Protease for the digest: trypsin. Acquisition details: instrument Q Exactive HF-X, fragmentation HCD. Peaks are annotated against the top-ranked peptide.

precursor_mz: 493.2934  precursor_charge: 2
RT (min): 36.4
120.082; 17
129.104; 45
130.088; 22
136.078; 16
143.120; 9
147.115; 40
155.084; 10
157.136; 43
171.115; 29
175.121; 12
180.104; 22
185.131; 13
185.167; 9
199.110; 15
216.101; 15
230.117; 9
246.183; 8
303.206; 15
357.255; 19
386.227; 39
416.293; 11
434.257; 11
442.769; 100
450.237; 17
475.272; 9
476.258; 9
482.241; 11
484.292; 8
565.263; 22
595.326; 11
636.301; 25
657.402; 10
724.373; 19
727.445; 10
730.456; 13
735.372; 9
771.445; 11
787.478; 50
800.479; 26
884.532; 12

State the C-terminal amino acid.
K = lysine.

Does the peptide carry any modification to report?
No modification to report.

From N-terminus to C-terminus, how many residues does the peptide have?
The peptide is 10 residues long.

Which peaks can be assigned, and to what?
y1 at 147.115; y2 at 246.183; y3 at 303.206; y4 at 416.293; y7 at 730.456; y8 at 787.478; y9 at 884.532; y9²⁺ at 442.769; b2 at 199.110; y1-H2O at 129.104; y1-NH3 at 130.088; y9-NH3²⁺ at 434.257; a2 at 171.115; precursor-H2O²⁺ at 484.292; internal PG at 155.084; internal NT at 216.101

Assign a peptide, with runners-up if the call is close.
TPGNTVLGVK (confidence 0.99)

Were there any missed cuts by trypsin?
No missed cleavages.